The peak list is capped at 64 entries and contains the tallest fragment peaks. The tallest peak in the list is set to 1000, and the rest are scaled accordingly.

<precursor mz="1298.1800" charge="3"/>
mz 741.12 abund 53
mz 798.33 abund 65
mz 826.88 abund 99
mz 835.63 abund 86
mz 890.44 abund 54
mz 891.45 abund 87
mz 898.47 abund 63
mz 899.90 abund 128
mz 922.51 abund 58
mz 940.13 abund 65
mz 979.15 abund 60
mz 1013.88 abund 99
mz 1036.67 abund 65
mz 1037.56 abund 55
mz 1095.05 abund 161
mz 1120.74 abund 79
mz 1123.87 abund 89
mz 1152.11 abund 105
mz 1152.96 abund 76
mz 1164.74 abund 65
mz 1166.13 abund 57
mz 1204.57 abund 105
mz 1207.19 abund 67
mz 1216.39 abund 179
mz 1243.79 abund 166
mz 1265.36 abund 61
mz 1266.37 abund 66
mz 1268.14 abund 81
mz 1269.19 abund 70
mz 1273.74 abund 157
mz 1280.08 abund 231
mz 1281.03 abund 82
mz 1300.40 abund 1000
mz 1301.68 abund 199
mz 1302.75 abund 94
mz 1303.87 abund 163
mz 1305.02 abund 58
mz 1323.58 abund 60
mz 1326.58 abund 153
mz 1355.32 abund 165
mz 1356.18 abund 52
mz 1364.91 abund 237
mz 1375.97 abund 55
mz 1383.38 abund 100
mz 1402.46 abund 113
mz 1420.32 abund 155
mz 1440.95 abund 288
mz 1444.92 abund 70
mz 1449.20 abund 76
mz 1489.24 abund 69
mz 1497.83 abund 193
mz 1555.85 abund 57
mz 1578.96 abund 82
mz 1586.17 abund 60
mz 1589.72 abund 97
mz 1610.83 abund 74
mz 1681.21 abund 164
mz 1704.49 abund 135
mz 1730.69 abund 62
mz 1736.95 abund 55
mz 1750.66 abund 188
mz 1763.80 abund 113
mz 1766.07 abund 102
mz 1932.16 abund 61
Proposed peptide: unknown

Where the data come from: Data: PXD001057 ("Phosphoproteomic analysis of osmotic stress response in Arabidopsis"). Sample: Arabidopsis thaliana. Experimental condition: strain: Columbia-0; genotype: wild type; time: 10 d growth, 5 min treatment; medium: modified Murashige and Skoog liquid medium with 1% sucrose; extract: soluble fraction, phosphopeptides enriched by TiO2; fraction: SCX fraction 7. Mass spectrometer used: LTQ Orbitrap. Low-resolution MS/MS; allow 0.5 m/z on fragment masses.